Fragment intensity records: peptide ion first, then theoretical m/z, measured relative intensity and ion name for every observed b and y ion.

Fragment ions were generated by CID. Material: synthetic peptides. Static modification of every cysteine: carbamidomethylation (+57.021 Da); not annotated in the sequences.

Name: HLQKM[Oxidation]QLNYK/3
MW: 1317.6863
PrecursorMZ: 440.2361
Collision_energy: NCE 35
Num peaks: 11
251.150 43 b_2+
310.176 14 y_2+
406.702 29 y_6++
424.219 43 y_3+
505.266 14 b_8++
507.304 43 b_4+
534.779 57 y_8++
537.303 43 y_4+
586.798 43 b_9++
591.321 100 y_9++
665.362 29 y_5+

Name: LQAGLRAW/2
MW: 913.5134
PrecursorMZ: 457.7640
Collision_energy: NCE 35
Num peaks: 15
205.097 8 y_1+
242.150 44 b_2+
276.134 3 y_2+
313.187 19 b_3+
355.719 3 b_7++
370.208 2 b_4+
401.222 6 y_7++
432.235 6 y_3+
483.293 2 b_5+
545.319 3 y_4+
602.341 23 y_5+
639.394 4 b_6+
673.378 100 y_6+
710.431 11 b_7+
801.437 1 y_7+

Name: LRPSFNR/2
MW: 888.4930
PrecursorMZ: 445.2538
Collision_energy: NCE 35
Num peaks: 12
175.119 8 y_1+
270.192 29 b_2+
289.162 1 y_2+
310.661 10 y_5++
367.245 2 b_3+
388.712 4 y_6++
436.230 38 y_3+
523.262 4 y_4+
601.346 4 b_5+
620.315 100 y_5+
715.389 15 b_6+
776.416 2 y_6+

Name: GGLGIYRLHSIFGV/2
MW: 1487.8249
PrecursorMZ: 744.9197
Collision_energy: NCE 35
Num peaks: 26
285.156 2 b_4+
322.176 7 y_3+
386.721 2 y_7++
398.240 2 b_5+
435.260 1 y_4+
484.277 8 b_9++
522.292 4 y_5+
527.793 20 b_10++
561.303 6 b_6+
584.335 31 b_11++
602.846 5 y_10++
631.356 11 y_11++
657.870 62 b_12++
659.351 14 y_6+
686.380 35 b_13++
687.898 10 y_12++
716.409 100 y_13++
717.404 31 b_7+
772.435 3 y_7+
830.488 11 b_8+
928.536 5 y_8+
967.547 33 b_9+
1054.579 8 b_10+
1091.600 11 y_9+
1167.663 13 b_11+
1204.684 1 y_10+

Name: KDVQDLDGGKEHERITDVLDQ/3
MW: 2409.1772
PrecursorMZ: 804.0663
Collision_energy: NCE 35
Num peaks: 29
244.129 1 b_2+
262.103 7 y_2+
343.198 1 b_3+
375.187 4 y_3+
474.256 3 y_4+
586.283 7 b_5+
593.291 1 b_11++
661.820 3 b_12++
690.330 1 y_6+
699.367 1 b_6+
726.342 21 b_13++
814.394 15 b_7+
856.416 3 y_15++
860.934 6 b_15++
911.458 9 b_16++
912.958 7 y_16++
959.516 6 y_8+
968.972 31 b_17++
970.471 12 y_17++
1018.506 54 b_18++
1034.501 3 y_18++
1056.532 3 b_10+
1075.048 94 b_19++
1084.035 12 y_19++
1088.558 3 y_9+
1132.561 100 b_20++
1141.548 30 y_20++
1225.617 1 y_10+
1451.676 3 b_13+